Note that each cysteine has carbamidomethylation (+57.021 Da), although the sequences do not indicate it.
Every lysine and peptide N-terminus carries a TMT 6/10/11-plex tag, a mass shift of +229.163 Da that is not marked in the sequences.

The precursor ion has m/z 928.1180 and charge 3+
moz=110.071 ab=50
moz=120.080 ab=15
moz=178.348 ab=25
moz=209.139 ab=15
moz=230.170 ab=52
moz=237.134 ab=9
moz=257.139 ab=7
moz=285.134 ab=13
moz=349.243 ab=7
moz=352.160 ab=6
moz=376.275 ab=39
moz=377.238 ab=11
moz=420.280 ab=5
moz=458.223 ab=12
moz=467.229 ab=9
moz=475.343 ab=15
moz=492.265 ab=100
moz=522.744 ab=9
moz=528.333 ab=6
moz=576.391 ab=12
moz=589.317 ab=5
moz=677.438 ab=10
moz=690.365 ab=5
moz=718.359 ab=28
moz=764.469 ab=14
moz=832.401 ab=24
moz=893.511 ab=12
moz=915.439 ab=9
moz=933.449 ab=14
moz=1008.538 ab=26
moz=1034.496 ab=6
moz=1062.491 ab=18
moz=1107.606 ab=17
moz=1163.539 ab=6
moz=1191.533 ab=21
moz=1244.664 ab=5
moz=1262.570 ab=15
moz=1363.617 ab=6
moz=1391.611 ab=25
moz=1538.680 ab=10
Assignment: FDPENTEEAEFHVDESTTVK, confident, 99%
PTMs: only the fixed ones; Intensity explained: 90%; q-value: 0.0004
Marked peaks:
moz=110.071 ab=50 ion=immonium H
moz=120.080 ab=15 ion=immonium F
moz=178.348 ab=25 ion=?
moz=209.139 ab=15 ion=int. HV-CO
moz=230.170 ab=52 ion=tag ion
moz=237.134 ab=9 ion=int. HV
moz=257.139 ab=7 ion=int. FH-CO
moz=285.134 ab=13 ion=int. FH
moz=349.243 ab=7 ion=a1
moz=352.160 ab=6 ion=int. HVD
moz=376.275 ab=39 ion=y1
moz=377.238 ab=11 ion=b1
moz=420.280 ab=5 ion=?
moz=458.223 ab=12 ion=?
moz=467.229 ab=9 ion=?
moz=475.343 ab=15 ion=y2
moz=492.265 ab=100 ion=b2
moz=522.744 ab=9 ion=?
moz=528.333 ab=6 ion=?
moz=576.391 ab=12 ion=y3
moz=589.317 ab=5 ion=b3
moz=677.438 ab=10 ion=y4
moz=690.365 ab=5 ion=a4
moz=718.359 ab=28 ion=b4
moz=764.469 ab=14 ion=y5
moz=832.401 ab=24 ion=b5
moz=893.511 ab=12 ion=y6
moz=915.439 ab=9 ion=b6-H2O
moz=933.449 ab=14 ion=b6
moz=1008.538 ab=26 ion=y7
moz=1034.496 ab=6 ion=a7
moz=1062.491 ab=18 ion=b7
moz=1107.606 ab=17 ion=y8
moz=1163.539 ab=6 ion=a8
moz=1191.533 ab=21 ion=b8
moz=1244.664 ab=5 ion=y9
moz=1262.570 ab=15 ion=b9
moz=1363.617 ab=6 ion=a10
moz=1391.611 ab=25 ion=b10
moz=1538.680 ab=10 ion=b11

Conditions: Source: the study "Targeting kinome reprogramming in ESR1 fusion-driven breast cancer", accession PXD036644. Species listed for the study: Homo sapiens and Mus musculus. Conditions of this sample: material: patient-derived xenograft tumor; clinical group: ER-positive breast cancer; fraction: 05. The peptides come from proteins digested with trypsin. Instrument: LTQ Orbitrap; fragmentation: HCD.